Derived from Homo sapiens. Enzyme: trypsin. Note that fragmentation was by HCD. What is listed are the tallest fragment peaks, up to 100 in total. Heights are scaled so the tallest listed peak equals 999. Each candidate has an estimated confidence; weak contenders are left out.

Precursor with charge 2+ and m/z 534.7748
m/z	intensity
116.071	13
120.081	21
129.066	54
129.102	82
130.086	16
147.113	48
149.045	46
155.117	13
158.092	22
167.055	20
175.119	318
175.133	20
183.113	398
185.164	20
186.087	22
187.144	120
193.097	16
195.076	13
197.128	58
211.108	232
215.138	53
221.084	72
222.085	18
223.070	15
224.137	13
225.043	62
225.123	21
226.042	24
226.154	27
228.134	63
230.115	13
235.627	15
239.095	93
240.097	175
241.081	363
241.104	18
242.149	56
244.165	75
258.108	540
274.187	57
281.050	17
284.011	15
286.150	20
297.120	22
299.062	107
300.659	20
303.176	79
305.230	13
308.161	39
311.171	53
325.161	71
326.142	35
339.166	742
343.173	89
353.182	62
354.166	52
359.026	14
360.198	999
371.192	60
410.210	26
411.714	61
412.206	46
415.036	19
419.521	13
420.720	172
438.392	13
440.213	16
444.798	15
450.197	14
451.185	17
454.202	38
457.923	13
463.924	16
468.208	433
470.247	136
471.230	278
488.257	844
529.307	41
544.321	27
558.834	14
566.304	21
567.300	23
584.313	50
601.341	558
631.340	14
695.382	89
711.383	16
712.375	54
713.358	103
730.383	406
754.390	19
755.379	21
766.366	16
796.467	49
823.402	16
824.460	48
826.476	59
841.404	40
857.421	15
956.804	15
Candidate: [Gln->pyro-Glu]-QVQELQGQR 0.99
Modified residues: cyclisation to pyroglutamate on the N-terminus
Calculated mass: 1067.5360 Da
Precursor mass error: -0.9 ppm
Share of listed intensity explained: 73%
Cleavages seen: 7 of 8
Protein match: Protein Hook homolog 2 (HOOK2, Q96ED9)
Residues: 368-376
Protein's organism: Homo sapiens
Peak labels: 158.09 is y1-NH3+, 175.12 is y1+, 183.11 is a2+, 186.09 is internal QG, 193.10 is b2-H2O+, 211.11 is b2+, 228.13 is internal VQ, 230.12 is internal QE-CO, 240.10 is internal QE-H2O, 242.15 is internal LQ, 258.11 is internal QE, 286.15 is y2-NH3+, 303.18 is y2+, 311.17 is a3+, 339.17 is b3+, 343.17 is y3-NH3+, 353.18 is internal QEL-H2O, 360.20 is y3+, 371.19 is internal QEL, 420.72 is y7-H2O++, 440.21 is a4+, 450.20 is b4-H2O+, 451.19 is b4-NH3+, 468.21 is b4+, 470.25 is y4-H2O+, 471.23 is y4-NH3+, 488.26 is y4+, 584.31 is y5-NH3+, 601.34 is y5+, 712.38 is y6-H2O+, 713.36 is y6-NH3+, 730.38 is y6+, 766.37 is b7+